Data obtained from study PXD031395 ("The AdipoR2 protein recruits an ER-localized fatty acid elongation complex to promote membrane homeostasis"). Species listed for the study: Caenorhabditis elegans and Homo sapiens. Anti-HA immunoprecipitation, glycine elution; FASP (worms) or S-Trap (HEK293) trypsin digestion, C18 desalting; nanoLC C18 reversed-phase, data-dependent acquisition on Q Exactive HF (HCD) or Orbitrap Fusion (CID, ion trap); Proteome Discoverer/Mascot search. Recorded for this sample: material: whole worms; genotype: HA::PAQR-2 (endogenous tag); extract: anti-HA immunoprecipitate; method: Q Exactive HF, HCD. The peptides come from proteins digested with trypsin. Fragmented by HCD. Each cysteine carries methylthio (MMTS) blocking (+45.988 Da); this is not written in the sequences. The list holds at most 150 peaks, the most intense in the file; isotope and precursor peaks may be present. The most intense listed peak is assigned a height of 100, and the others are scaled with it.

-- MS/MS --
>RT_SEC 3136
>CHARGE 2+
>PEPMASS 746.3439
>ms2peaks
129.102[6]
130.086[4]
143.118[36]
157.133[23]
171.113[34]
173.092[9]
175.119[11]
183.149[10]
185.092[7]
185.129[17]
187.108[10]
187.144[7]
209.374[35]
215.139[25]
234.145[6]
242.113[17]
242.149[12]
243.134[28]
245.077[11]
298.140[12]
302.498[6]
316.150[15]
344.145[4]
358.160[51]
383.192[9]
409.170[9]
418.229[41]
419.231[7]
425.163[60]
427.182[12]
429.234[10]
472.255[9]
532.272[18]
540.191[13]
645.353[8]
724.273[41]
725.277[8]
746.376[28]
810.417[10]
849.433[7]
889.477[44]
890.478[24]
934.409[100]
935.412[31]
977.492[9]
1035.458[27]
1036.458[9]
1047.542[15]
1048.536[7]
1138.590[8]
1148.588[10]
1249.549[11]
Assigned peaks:
  934.409 y_8+
  425.163 y_3+
  358.160 b_3+
  724.273 y_6+
  935.412 y_8+ iso1
  243.134 b_2+
  1035.458 y_9+
  215.139 a_2+
  316.150 int. DVT
  540.191 y_4+
  298.140 int. DVT-H2O
  1249.549 y_11+
  245.077 int. ED
  175.119 y_1+
  1036.458 y_9+ iso1
  725.277 y_6+ iso1
  185.092 int. PS
  344.145 int. EDV
Match: IEDVTPIPSDCTR - secure, 99%
Mods: only the fixed ones | Precursor error: -0.8 ppm | Protein match: Small ribosomal subunit protein uS11 (rps-14, P48150) | Taxon: Caenorhabditis elegans | Order not shown by the fragments: I1-E2, P6-I7, P8-S9, C11-T12